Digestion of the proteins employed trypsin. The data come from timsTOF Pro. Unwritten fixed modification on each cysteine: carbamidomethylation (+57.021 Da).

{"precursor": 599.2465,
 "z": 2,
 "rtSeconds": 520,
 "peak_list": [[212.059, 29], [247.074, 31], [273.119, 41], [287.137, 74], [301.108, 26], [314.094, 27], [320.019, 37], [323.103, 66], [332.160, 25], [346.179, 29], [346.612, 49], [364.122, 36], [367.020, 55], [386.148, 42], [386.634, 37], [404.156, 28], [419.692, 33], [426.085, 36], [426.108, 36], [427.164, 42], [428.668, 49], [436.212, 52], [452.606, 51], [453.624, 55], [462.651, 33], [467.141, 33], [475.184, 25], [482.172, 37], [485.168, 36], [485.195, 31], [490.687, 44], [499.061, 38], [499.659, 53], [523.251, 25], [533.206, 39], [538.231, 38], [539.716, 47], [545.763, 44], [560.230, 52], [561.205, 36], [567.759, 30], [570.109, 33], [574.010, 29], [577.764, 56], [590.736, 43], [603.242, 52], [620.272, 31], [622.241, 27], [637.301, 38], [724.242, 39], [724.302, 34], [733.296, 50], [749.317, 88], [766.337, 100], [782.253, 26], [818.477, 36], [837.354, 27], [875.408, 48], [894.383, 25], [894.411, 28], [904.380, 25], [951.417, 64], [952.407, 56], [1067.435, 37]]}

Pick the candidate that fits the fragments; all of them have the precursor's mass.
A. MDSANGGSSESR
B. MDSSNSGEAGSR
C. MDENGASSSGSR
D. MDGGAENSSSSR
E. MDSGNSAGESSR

D - MDGGAENSSSSR.

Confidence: 0.99
Ions assigned:
247.074,b2
332.160,y3-17
436.212,y4
523.251,y5
533.206,a6
561.205,b6
590.736,parent-17^2+
620.272,y6-17
637.301,y6
749.317,y7-17
766.337,y7
837.354,y8
894.383,y9
951.417,y10